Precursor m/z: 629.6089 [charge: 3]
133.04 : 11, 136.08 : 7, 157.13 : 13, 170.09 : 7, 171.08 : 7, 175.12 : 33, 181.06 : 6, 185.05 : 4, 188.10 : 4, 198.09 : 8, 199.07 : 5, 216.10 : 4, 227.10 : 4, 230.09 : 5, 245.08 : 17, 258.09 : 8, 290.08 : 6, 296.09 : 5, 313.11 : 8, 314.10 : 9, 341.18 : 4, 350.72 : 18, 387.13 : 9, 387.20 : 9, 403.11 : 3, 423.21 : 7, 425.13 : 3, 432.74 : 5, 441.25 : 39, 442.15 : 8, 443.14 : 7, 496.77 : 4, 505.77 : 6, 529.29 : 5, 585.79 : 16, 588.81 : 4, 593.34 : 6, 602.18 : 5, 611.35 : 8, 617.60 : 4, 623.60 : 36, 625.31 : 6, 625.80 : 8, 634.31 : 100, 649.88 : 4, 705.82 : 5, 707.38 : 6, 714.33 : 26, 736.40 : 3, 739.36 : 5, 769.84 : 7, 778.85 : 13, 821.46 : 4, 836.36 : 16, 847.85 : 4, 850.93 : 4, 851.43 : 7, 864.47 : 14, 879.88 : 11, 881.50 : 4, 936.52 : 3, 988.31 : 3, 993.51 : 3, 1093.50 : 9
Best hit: QSDEC(cam)PC(cam)EPLQRPDR
Match confidence: high, 99%
Modified residues: carbamidomethylation on C5 and carbamidomethylation on C7
Monoisotopic mass: 1885.8047 Da
Error: +0.1 ppm
Bond coverage: 10 of 14
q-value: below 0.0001
From protein: CREG-like beta-barrel domain-containing protein (PTTT1_LOCUS20272, A0A8J9T292)
Protein positions: 20-34
Taxon: Phaeodactylum tricornutum
Measured neutral mass: 1885.805 Da
Fragment ions:
y1: 175.12
y3: 387.20
y7: 881.50
y7²⁺: 441.25
y8²⁺: 505.77
y9²⁺: 585.79
y10²⁺: 634.31
y11²⁺: 714.33
y12²⁺: 778.85
y13²⁺: 836.36
y14²⁺: 879.88
b2: 216.10
y7-NH3: 864.47
y7-NH3²⁺: 432.74
y8-NH3: 993.51
y8-H2O²⁺: 496.77
y10-H2O²⁺: 625.31
y10-NH3²⁺: 625.80
y11-NH3²⁺: 705.82
y12-H2O²⁺: 769.84
b2-H2O: 198.09
b2-NH3: 199.07
b3-H2O: 313.11
b3-NH3: 314.10
b4-H2O: 442.15
b4-NH3: 443.14
b5-H2O: 602.18
b8-H2O: 988.31
b14-H2O²⁺: 847.85
a2: 188.10
p-H2O³⁺: 623.60
int(EP): 227.10
int(C(cam)P-CO): 230.09
int(DE): 245.08
int(C(cam)P): 258.09
int(EC(cam)): 290.08
int(EC(cam)P): 387.13
int(PLQRPD): 707.38
Imm-C(cam): 133.04

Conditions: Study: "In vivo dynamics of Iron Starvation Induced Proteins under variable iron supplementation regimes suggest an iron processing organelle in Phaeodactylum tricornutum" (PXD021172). Taxonomy: Phaeodactylum tricornutum. Sample conditions: material: cells. The digest was prepared with trypsin. The measurements were made on Q Exactive Plus.